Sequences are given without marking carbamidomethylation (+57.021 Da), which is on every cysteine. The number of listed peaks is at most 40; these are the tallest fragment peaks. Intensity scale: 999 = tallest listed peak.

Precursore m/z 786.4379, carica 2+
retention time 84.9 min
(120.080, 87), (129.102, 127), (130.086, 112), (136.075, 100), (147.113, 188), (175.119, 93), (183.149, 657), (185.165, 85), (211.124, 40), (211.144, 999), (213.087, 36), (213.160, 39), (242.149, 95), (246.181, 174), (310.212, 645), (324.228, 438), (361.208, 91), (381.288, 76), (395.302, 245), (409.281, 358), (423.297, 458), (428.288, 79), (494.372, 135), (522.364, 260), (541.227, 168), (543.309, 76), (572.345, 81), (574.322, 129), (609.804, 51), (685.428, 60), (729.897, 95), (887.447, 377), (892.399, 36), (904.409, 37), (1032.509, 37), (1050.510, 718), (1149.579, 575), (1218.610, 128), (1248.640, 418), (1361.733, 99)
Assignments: y(1) +K 147.11; y(2) +V 246.18; y(3) +D 361.21; y(5) +NV 574.32; y(8) +TPD 887.45; y(9) +Y 1050.51; y(10) +V 1149.58; y(11) +V 1248.64; y(12) +I 1361.73; y(13)^2 +P 729.90; b(2) +LP 211.14; b(3) +I 324.23; b(4) +V 423.30; b(5) +V 522.36; b(6) +Y 685.43; y(1)-H2O 129.10; y(1)-NH3 130.09; y(9)-H2O 1032.51; a(2) 183.15; a(4) 395.30; a(5) 494.37; internal-IV-CO 185.17; internal-PD 213.09; internal-IV 213.16; internal-PIV 310.21; internal-PIVV 409.28; internal-PDNVD 541.23; internal-PIVVY 572.35; immonium Y 136.08
Ranked matches:
1) LPIVVYTPDNVDVK - firm, 99%
Modified residues: none; Formula: C73H118N16O22; Monoisotopic mass: 1570.8607 Da; Precursor mass error: +0.4 ppm; Share of listed intensity explained: 91%; Cleavages seen: 10 of 13; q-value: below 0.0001; Observed mass: 1570.861 Da

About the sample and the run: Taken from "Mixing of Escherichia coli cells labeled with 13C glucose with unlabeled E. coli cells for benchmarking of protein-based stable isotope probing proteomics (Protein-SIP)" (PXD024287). Species sampled: Escherichia coli. The sample: strain: K-12; material: cell pellet; medium: M9 minimal medium with glucose. The peptides result from digestion with trypsin. The peptide ions were fragmented by HCD; the mass spectrometer was Q Exactive Plus.